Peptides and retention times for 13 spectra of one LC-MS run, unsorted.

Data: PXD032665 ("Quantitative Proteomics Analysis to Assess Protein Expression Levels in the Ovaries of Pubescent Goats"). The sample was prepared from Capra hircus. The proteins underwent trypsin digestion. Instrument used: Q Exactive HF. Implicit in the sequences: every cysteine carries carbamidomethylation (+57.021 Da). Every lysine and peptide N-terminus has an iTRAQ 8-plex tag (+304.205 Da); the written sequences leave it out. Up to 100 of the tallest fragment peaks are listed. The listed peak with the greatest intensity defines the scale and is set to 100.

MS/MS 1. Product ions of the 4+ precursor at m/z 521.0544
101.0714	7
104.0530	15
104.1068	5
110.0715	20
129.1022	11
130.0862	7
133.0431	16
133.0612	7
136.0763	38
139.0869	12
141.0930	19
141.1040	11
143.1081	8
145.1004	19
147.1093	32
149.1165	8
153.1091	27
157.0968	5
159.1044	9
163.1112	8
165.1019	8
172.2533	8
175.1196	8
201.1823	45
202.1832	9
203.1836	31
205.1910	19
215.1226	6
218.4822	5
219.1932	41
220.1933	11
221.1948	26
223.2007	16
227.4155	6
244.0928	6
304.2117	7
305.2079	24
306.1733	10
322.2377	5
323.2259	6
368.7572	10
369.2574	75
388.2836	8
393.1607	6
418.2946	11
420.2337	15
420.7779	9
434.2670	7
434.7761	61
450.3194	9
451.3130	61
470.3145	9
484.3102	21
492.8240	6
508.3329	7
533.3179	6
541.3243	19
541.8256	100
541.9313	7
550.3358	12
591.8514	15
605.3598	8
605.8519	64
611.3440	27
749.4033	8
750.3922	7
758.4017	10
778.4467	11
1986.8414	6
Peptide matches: {"KMVDQLFCK": "very strong"}
Peak assignments: 541.83 (b(4)(2+)); 369.26 (b(1)(2+)); 605.85 (b(5)(2+)); 434.78 (b(2)(2+)); 451.31 (y(1)); 611.34 (y(2)); 305.21 (cleaved tag); 484.31 (b(3)(2+)); 133.04 (imm. C(cam)); 104.05 (imm. M); 306.17 (y(2)(2+)); 101.07 (imm. Q)
Recorded at 41.9 min

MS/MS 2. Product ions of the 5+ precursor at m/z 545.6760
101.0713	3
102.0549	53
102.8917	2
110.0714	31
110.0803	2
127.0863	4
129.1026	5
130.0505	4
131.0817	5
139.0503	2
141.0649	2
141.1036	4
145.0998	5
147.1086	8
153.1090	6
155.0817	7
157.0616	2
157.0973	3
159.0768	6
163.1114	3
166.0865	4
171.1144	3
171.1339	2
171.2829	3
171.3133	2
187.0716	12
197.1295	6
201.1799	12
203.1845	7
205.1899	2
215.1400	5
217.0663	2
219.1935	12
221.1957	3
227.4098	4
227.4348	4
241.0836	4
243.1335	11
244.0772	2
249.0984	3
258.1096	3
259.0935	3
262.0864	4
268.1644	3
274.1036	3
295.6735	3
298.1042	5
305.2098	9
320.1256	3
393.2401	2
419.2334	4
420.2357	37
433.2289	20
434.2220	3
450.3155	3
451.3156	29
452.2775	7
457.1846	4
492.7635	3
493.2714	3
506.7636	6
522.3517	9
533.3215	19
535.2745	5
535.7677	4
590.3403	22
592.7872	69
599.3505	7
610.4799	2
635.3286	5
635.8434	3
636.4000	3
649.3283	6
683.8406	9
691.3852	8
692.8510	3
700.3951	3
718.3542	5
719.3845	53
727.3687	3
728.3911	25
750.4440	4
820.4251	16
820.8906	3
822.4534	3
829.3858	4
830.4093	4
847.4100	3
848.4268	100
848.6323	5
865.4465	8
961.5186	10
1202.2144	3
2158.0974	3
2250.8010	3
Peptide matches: {"FFEHFGDLSSADAVM[+15.9949]NNAK": "very strong"}
Peak assignments: 848.43 (y(14)-17(2+)); 592.79 (b(7)(2+)); 102.05 (imm. E); 110.07 (imm. H); 451.32 (y(1)); 728.39 (b(3)); 433.23 (b(4)(2+)); 187.07 (internal-AD); 683.84 (b(9)-18(2+)); 305.21 (cleaved tag); 522.35 (y(2)); 865.45 (b(4)); 599.35 (b(2)); 452.28 (b(1)); 649.33 (b(8)(2+)); 159.08 (internal-SA); 506.76 (b(5)(2+)); 131.08 (internal-SA-28); 535.27 (b(6)(2+)); 457.18 (internal-HFGD); 262.09 (internal-M[+15.9949]N); 750.44 (y(4)); 829.39 (b(12)(2+)); 274.10 (internal-SAD); 727.37 (b(10)-18(2+)); 320.13 (internal-FGD); 636.40 (y(3)); 171.11 (internal-AV); 700.40 (a(3)); 692.85 (b(9)(2+)); 258.11 (internal-ADA); 141.06 (internal-SA-18)
Recorded at 48.4 min

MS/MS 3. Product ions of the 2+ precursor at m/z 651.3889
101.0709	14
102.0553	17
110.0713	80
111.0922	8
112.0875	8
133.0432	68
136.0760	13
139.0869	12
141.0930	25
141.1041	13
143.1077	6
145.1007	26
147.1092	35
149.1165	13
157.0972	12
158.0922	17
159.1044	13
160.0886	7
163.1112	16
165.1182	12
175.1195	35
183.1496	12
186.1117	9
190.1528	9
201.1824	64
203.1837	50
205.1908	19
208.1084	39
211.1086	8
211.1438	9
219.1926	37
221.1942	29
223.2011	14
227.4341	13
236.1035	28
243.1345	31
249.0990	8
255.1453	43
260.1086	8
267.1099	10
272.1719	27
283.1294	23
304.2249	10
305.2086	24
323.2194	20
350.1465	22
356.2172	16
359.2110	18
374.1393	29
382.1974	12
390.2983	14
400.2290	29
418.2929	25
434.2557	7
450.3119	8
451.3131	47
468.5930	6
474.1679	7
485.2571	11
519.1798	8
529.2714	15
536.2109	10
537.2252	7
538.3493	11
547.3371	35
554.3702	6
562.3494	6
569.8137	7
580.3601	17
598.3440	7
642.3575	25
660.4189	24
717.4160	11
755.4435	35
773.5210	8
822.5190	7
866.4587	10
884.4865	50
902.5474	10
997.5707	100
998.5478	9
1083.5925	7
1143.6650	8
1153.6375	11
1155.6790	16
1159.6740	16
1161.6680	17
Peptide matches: {"IEIIEQPR": "very strong"}
Peak assignments: 884.49 (y(7)); 255.15 (y(2)-17); 755.44 (y(6)); 175.12 (y(1)); 547.34 (b(2)); 400.23 (y(3)); 272.17 (y(2)); 418.29 (b(1)); 642.36 (y(5)); 660.42 (b(3)); 102.06 (imm. E); 158.09 (y(1)-17); 356.22 (internal-EII); 529.27 (y(4)); 101.07 (imm. Q); 390.30 (a(1)); 485.26 (internal-EIIE); 902.55 (b(5)); 866.46 (y(7)-18); 112.09 (imm. R-17); 773.52 (b(4))
Recorded at 42.5 min

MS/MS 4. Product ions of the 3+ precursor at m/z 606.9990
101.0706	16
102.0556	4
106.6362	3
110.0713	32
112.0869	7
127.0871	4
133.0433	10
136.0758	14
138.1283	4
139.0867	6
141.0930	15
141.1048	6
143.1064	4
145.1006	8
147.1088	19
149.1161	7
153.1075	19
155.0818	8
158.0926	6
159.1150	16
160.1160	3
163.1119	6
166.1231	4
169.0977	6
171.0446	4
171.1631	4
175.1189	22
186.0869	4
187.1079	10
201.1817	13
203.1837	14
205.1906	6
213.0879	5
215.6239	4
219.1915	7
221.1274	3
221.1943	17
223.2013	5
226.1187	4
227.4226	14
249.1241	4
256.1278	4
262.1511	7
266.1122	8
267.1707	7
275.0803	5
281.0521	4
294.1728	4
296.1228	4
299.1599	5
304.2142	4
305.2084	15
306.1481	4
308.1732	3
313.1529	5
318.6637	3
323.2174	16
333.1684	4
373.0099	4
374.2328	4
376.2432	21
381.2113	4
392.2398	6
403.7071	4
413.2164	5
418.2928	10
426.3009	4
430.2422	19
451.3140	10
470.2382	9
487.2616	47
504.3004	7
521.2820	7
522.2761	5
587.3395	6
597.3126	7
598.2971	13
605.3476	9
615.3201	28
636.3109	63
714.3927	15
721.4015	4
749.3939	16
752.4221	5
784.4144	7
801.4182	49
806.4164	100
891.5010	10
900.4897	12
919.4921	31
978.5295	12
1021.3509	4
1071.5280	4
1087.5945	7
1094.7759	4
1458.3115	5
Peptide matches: {"SEDLGLVSVQGPASR": "very strong"}
Peak assignments: 806.42 (b(5)); 636.31 (b(3)); 801.42 (y(8)); 487.26 (y(5)); 919.49 (b(6)); 615.32 (y(6)); 175.12 (y(1)); 430.24 (y(4)); 749.39 (b(4)); 101.07 (imm. Q); 714.39 (y(7)); 598.30 (y(6)-17); 900.49 (y(9)); 187.11 (internal-VS); 470.24 (y(5)-17); 155.08 (internal-GP); 521.28 (b(2)); 1087.59 (b(8)-18); 597.31 (y(6)-18); 262.15 (y(2)); 112.09 (imm. R-17); 169.10 (internal-PA); 392.24 (b(1)); 158.09 (y(1)-17); 299.16 (y(6)-18(2+)); 313.15 (internal-GPAS); 413.22 (y(4)-17); 721.40 (a(4)); 102.06 (imm. E); 215.62 (y(4)(2+)); 127.09 (internal-GP-28); 226.12 (internal-GPA); 256.13 (internal-PAS); 186.09 (internal-QG)
Recorded at 40.0 min

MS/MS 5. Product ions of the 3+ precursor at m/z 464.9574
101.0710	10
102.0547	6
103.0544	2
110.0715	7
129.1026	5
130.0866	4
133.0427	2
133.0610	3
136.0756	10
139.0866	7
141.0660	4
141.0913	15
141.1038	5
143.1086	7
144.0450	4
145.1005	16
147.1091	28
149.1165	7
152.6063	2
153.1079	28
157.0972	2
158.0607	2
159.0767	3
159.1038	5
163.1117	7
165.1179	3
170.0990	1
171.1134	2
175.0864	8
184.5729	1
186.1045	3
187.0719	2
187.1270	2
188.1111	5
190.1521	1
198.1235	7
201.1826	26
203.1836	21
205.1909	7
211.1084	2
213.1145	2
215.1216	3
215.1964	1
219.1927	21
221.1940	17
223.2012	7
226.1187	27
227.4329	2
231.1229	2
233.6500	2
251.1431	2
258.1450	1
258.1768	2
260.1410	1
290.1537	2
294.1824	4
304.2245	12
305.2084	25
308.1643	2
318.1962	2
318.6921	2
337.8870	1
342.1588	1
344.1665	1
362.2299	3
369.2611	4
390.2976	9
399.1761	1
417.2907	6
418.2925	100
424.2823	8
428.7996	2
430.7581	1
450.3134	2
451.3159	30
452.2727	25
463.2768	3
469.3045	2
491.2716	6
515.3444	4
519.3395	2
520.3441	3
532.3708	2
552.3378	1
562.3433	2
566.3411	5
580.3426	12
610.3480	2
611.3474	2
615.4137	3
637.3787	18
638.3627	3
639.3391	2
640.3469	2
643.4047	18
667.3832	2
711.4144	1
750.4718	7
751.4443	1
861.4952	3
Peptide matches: {"LPQLGEK": "strong"}
Peak assignments: 418.29 (b(1)); 451.32 (y(1)); 305.21 (cleaved tag); 643.40 (b(3)); 637.38 (y(3)); 101.07 (imm. Q); 390.30 (a(1)); 750.47 (y(4)); 102.05 (imm. E); 515.34 (b(2)); 615.41 (a(3)); 861.50 (y(5)-17); 562.34 (y(2)-18); 430.76 (y(5)-18(2+))
Recorded at 37.8 min

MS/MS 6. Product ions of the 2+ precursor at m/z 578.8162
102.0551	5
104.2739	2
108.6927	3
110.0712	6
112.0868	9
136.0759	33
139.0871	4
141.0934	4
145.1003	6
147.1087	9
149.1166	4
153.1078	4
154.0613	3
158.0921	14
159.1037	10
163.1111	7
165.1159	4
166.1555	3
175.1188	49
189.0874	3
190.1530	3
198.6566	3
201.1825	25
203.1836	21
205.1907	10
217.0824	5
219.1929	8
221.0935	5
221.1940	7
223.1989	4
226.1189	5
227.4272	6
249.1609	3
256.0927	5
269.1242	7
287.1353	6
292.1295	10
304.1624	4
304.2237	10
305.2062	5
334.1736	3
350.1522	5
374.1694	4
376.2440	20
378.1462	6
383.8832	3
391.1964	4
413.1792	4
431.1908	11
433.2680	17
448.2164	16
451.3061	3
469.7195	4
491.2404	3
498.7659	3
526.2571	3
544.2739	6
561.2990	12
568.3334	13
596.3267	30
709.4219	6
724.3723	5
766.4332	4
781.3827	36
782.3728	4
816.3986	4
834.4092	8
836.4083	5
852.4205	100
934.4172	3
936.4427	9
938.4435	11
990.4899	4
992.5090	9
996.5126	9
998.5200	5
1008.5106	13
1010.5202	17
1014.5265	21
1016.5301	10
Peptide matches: {"AGYLGSER": "very strong"}
Peak assignments: 175.12 (y(1)); 781.38 (y(7)); 136.08 (imm. Y); 596.33 (b(3)); 376.24 (b(1)); 433.27 (b(2)); 448.22 (y(4)); 158.09 (y(1)-17); 568.33 (a(3)); 561.30 (y(5)); 431.19 (y(4)-17); 112.09 (imm. R-17); 709.42 (b(4)); 287.14 (y(2)-17); 544.27 (y(5)-17); 102.06 (imm. E); 724.37 (y(6)); 766.43 (b(5)); 391.20 (y(3)); 304.16 (y(2)); 374.17 (y(3)-17); 334.17 (internal-GYL)
Recorded at 27.1 min

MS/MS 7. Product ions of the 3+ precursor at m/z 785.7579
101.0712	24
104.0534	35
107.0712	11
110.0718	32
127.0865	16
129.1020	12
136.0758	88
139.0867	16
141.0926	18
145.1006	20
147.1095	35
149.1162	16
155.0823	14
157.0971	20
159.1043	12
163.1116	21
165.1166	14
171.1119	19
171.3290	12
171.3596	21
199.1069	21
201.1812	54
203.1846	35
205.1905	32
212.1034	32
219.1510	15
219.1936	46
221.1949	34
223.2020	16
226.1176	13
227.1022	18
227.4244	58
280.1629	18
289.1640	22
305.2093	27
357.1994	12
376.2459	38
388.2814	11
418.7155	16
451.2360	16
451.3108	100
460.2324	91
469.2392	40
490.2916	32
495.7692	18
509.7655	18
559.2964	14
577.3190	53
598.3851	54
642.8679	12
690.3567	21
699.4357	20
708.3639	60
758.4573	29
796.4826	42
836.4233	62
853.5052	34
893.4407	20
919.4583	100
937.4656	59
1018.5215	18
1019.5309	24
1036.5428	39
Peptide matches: {"ANSMQTVFVGYGPTFK": "very strong"}
Peak assignments: 919.46 (b(6)-18); 451.31 (y(1)); 136.08 (imm. Y); 836.42 (b(5)); 708.36 (b(4)); 937.47 (b(6)); 598.39 (y(2)); 577.32 (b(3)); 796.48 (y(4)); 1036.54 (b(7)); 376.25 (b(1)); 104.05 (imm. M); 853.51 (y(5)); 490.29 (b(2)); 305.21 (cleaved tag); 101.07 (imm. Q); 690.36 (b(4)-18); 199.11 (internal-PT); 157.10 (internal-VG); 699.44 (y(3)); 171.11 (internal-PT-28); 1018.52 (b(7)-18); 127.09 (internal-GP-28); 155.08 (internal-GP); 129.10 (internal-VG-28)
Recorded at 49.8 min

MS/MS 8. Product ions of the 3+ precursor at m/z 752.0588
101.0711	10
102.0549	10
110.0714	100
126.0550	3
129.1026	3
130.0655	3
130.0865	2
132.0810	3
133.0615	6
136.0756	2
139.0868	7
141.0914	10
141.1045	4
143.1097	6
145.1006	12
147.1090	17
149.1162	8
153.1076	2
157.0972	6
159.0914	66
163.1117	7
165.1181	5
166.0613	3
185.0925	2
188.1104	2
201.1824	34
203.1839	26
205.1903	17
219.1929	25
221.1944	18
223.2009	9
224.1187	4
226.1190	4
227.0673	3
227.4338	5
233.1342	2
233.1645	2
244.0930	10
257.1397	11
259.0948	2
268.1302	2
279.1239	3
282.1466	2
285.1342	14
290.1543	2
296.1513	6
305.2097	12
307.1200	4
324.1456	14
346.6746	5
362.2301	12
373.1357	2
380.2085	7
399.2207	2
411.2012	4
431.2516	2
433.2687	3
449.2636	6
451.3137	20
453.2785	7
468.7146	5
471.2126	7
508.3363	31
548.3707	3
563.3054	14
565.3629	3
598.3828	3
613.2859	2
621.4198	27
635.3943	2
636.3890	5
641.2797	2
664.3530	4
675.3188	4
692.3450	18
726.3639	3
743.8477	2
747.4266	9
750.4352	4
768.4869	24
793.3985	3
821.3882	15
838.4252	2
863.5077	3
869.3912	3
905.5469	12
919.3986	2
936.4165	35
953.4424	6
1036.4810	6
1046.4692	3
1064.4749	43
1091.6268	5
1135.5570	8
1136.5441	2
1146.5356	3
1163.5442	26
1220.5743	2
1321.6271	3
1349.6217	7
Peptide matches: {"GSNEEDQVWHFLGK": "very strong"}
Peak assignments: 110.07 (imm. H); 159.09 (imm. W); 1064.47 (b(7)); 936.42 (b(6)); 508.34 (y(2)); 621.42 (y(3)); 1163.54 (b(8)); 768.49 (y(4)); 451.31 (y(1)); 692.35 (b(4)); 821.39 (b(5)); 285.13 (internal-HF); 563.31 (b(3)); 324.15 (internal-WH); 362.23 (b(1)); 305.21 (cleaved tag); 905.55 (y(5)); 257.14 (internal-HF-28); 101.07 (imm. Q); 244.09 (internal-NE); 102.05 (imm. E); 471.21 (internal-WHF); 1349.62 (b(9)); 453.28 (y(5)(2+)); 296.15 (internal-WH-28); 1036.48 (a(7)); 449.26 (b(2)); 1091.63 (y(6)); 664.35 (a(4)); 675.32 (b(4)-17); 793.40 (a(5)); 1321.63 (a(9)); 1046.47 (b(7)-18); 431.25 (b(2)-18); 743.85 (b(10)(2+)); 373.14 (internal-NEE)
Recorded at 47.5 min

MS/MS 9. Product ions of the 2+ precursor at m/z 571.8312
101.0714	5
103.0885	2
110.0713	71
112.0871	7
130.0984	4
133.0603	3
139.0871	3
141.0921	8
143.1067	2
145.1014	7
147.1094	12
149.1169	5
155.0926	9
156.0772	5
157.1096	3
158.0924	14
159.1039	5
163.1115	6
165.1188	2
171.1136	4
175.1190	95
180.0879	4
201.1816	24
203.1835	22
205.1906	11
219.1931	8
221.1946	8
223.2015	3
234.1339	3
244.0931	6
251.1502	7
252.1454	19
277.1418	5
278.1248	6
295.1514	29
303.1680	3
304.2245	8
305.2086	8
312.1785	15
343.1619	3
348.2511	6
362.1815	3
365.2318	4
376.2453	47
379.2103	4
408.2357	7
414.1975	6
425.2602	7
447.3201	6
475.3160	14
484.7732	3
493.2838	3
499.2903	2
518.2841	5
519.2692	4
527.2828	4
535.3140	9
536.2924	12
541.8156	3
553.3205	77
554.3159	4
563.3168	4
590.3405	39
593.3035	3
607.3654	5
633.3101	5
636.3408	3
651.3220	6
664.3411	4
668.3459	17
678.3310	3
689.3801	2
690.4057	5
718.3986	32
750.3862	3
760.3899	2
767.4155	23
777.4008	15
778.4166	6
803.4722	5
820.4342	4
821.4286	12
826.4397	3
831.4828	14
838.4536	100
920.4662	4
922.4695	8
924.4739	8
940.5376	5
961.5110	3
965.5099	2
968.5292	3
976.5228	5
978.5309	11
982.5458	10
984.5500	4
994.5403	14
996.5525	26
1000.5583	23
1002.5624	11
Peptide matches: {"AVDQLHR": "very strong"}
Peak assignments: 175.12 (y(1)); 553.32 (y(4)); 110.07 (imm. H); 376.25 (b(1)); 590.34 (b(3)); 718.40 (b(4)); 295.15 (y(2)-17); 767.42 (y(6)); 668.35 (y(5)); 312.18 (y(2)); 475.32 (b(2)); 831.48 (b(5)); 158.09 (y(1)-17); 536.29 (y(4)-17); 305.21 (cleaved tag); 408.24 (y(3)-17); 425.26 (y(3)); 112.09 (imm. R-17); 251.15 (internal-LH); 447.32 (a(2)); 651.32 (y(5)-17); 244.09 (internal-DQ); 348.25 (a(1)); 690.41 (a(4)); 101.07 (imm. Q); 379.21 (internal-QLH); 563.32 (p-17(2+)); 968.53 (b(6)); 750.39 (y(6)-17); 157.11 (y(1)-18); 343.16 (internal-VDQ); 484.77 (b(6)(2+))
Recorded at 21.9 min

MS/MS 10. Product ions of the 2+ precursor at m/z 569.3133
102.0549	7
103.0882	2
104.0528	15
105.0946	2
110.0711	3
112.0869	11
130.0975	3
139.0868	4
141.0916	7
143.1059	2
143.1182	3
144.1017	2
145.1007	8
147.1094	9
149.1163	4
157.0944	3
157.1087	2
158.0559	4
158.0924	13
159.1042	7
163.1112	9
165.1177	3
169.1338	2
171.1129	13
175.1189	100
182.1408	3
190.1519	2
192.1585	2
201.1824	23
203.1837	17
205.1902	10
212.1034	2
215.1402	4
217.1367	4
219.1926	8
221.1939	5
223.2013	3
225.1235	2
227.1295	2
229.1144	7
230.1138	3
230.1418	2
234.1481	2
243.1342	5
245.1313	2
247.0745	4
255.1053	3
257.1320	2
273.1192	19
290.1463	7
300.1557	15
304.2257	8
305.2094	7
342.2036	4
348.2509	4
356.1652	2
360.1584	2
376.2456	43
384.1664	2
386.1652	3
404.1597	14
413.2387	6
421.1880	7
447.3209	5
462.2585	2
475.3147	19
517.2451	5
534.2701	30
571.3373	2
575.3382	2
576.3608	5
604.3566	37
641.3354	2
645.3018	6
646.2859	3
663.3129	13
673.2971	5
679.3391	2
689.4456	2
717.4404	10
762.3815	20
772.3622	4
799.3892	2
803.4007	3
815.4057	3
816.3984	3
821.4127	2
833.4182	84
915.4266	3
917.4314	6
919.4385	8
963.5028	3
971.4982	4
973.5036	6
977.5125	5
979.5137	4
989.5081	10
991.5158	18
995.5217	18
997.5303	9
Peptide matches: {"AVELMDR": "very strong"}
Peak assignments: 175.12 (y(1)); 376.25 (b(1)); 604.36 (b(3)); 534.27 (y(4)); 762.38 (y(6)); 273.12 (y(2)-17); 475.31 (b(2)); 104.05 (imm. M); 404.16 (y(3)-17); 158.09 (y(1)-17); 663.31 (y(5)); 112.09 (imm. R-17); 717.44 (b(4)); 421.19 (y(3)); 102.05 (imm. E); 290.15 (y(2)); 645.30 (y(5)-18); 243.13 (internal-EL); 447.32 (a(2)); 517.25 (y(4)-17); 576.36 (a(3)); 348.25 (a(1)); 342.20 (internal-VEL); 247.07 (internal-MD); 217.14 (internal-LM-28); 215.14 (internal-EL-28); 646.29 (y(5)-17); 963.50 (b(6)); 689.45 (a(4)); 225.12 (internal-EL-18); 245.13 (internal-LM); 157.11 (y(1)-18); 360.16 (internal-LMD)
Recorded at 35.8 min

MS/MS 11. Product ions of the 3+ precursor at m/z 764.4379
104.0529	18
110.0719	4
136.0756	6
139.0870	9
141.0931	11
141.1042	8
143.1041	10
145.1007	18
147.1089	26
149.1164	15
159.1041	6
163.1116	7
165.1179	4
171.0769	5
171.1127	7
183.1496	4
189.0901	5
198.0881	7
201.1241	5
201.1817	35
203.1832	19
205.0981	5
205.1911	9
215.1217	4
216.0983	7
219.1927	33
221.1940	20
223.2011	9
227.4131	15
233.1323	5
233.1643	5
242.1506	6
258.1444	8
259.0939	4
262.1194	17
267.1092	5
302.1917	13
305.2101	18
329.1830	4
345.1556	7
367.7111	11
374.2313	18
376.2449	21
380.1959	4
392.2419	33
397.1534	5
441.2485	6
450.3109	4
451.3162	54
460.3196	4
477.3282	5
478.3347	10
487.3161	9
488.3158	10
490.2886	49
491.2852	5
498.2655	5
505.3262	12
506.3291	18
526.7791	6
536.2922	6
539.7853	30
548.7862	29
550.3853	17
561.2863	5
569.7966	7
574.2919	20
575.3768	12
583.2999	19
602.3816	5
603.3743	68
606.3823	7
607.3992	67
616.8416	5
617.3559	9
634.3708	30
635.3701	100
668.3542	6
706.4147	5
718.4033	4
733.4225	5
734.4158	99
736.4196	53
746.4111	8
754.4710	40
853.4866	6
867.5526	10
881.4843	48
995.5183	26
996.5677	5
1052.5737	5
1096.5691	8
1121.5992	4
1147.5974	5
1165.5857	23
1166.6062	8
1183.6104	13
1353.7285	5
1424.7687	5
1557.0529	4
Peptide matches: {"ANIMFNTSLGAIFGVK": "very strong"}
Peak assignments: 734.42 (b(4)); 603.37 (b(3)); 607.40 (y(3)); 451.32 (y(1)); 490.29 (b(2)); 881.48 (b(5)); 754.47 (y(4)); 995.52 (b(6)); 1165.59 (b(8)-18); 376.24 (b(1)); 104.05 (imm. M); 305.21 (cleaved tag); 550.39 (y(2)); 1183.61 (b(8)); 575.38 (a(3)); 867.55 (y(5)); 1096.57 (b(7)); 258.14 (internal-SLG); 853.49 (a(5)); 242.15 (internal-LGA); 1424.77 (b(11)); 706.41 (a(4)); 1353.73 (b(10)); 329.18 (internal-SLGA)
Recorded at 58.5 min

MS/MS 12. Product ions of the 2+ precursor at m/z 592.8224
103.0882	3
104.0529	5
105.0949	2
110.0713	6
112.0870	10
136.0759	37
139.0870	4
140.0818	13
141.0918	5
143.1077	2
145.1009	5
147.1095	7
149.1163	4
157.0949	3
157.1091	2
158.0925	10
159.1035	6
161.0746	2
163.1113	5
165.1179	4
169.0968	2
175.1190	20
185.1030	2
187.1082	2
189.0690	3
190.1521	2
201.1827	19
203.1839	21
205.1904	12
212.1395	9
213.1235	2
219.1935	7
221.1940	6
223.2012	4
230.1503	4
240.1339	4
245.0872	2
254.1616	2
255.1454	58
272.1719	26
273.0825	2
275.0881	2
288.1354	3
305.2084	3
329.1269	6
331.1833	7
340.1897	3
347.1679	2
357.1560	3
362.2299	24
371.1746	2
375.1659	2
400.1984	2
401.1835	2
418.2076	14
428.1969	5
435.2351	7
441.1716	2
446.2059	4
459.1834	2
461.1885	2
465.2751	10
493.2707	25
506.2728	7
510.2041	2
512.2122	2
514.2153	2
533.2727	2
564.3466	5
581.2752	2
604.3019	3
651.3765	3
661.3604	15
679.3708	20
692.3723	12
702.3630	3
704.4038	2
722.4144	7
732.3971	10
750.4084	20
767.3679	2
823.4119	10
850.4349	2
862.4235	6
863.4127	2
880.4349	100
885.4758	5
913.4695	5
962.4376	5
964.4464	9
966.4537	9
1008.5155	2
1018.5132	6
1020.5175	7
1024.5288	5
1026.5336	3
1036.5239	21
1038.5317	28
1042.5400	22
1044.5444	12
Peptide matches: {"GMVSAYPR": "very strong"}
Peak assignments: 255.15 (y(2)-17); 136.08 (imm. Y); 272.17 (y(2)); 493.27 (b(2)); 362.23 (b(1)); 175.12 (y(1)); 679.37 (b(4)); 750.41 (b(5)); 661.36 (b(4)-18); 418.21 (y(3)-17); 692.37 (y(6)); 465.28 (a(2)); 158.09 (y(1)-17); 823.41 (y(7)); 112.09 (imm. R-17); 732.40 (b(5)-18); 506.27 (y(4)); 435.24 (y(3)); 722.41 (a(5)); 104.05 (imm. M); 564.35 (a(3)); 885.48 (a(6)); 913.47 (b(6)); 651.38 (a(4)); 254.16 (y(2)-18); 157.11 (y(1)-18)
Recorded at 29.8 min

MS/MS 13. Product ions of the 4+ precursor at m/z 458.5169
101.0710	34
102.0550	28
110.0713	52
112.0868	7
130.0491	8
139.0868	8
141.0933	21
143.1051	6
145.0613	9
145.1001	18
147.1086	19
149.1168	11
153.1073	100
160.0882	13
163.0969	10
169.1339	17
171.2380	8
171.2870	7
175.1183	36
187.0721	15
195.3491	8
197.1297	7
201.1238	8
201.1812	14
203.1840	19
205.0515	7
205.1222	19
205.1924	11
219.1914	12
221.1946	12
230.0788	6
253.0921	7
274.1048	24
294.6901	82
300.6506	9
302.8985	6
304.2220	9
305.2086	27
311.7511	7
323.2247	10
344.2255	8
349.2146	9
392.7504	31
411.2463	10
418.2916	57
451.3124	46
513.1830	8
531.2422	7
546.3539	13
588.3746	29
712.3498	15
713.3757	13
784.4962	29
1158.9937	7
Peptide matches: {"LQESGEVPVHK": "very strong"}
Peak assignments: 294.69 (y(2)(2+)); 418.29 (b(1)); 110.07 (imm. H); 451.31 (y(1)); 101.07 (imm. Q); 392.75 (y(4)(2+)); 588.37 (y(2)); 784.50 (y(4)); 102.06 (imm. E); 305.21 (cleaved tag); 546.35 (b(2)); 344.23 (y(3)(2+))
Recorded at 31.3 min